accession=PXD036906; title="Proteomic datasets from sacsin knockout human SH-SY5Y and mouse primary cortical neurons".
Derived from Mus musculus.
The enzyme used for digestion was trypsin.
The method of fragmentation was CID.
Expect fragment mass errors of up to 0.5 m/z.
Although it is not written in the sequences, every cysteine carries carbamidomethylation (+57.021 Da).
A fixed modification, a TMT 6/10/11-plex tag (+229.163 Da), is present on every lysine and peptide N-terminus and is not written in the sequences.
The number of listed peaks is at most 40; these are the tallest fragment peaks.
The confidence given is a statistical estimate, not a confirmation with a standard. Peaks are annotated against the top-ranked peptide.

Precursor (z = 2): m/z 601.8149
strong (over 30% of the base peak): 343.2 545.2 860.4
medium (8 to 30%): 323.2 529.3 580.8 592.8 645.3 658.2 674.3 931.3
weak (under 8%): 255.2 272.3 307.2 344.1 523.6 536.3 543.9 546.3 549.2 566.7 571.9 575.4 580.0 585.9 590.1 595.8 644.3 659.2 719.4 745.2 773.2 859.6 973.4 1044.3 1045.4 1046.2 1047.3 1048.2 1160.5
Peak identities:
272.3 → y2 +PR
343.2 → y3 +A
529.3 → y5 +AD
658.2 → y6 +E
773.2 → y7 +D
545.2 → b3 +SLD
674.3 → b4 +E
745.2 → b5 +A
860.4 → b6 +D
931.3 → b7 +A
255.2 → y2-NH3
592.8 → precursor-H2O 2+
546.3 → b3 isotope
659.2 → y6 isotope
First choice: SLDEADAPR
Estimated confidence: confident
Protein: Protocadherin alpha 12 (Pcdha12, Q91Y18)
Location: 636-644
Species: Mus musculus
Measured neutral mass: 1201.615 Da